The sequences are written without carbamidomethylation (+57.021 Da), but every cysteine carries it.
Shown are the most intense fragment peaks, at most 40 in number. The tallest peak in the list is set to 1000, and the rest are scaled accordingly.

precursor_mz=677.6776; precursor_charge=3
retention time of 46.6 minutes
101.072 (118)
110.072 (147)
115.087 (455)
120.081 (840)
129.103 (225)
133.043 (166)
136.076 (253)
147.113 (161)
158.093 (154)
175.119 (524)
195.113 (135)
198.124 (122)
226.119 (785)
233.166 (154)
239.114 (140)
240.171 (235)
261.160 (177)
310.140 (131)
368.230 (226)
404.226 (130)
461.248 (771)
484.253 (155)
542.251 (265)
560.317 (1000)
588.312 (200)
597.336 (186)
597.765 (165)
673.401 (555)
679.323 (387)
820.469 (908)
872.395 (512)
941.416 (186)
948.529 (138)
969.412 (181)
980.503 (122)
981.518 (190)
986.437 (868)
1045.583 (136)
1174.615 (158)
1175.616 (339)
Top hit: RPTELCNDPQFIVGGATR
Confidence: 0.95
Monoisotopic mass: 2030.0004 Da; Precursor mass error: +5.2 ppm; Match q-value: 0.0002; Protein match: Calpain-2 catalytic subunit (CAPN2, F6PGW8); Protein positions: 77-94; Species: Equus caballus
Assignments:
560.317,y6
820.469,y8
986.437,b8
120.081,immonium F
226.119,internal-PQ
461.248,y5
673.401,y7
175.119,y1
542.251,b9(2+)
597.336,b5
969.412,b8-17
261.160,internal-FI
133.043,immonium C(cam)
597.765,b10-17(2+)
484.253,b4
233.166,internal-FI-28
158.093,y1-17
948.529,y9
1045.583,y10
404.226,y4
198.124,internal-PQ-28
101.072,immonium Q

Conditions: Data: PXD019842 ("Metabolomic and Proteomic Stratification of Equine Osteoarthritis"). Derived from Equus caballus. Synovial fluid treated with hyaluronidase and filtered; native or ProteoMiner-depleted; trypsin (plus Lys-C for depleted) digestion; nanoLC Q Exactive, 60, 90 or 120 min gradients. Recorded for this sample: material: synovial fluid; extract: ProteoMiner depleted. The peptides come from proteins digested with trypsin. The spectra were recorded on Q Exactive.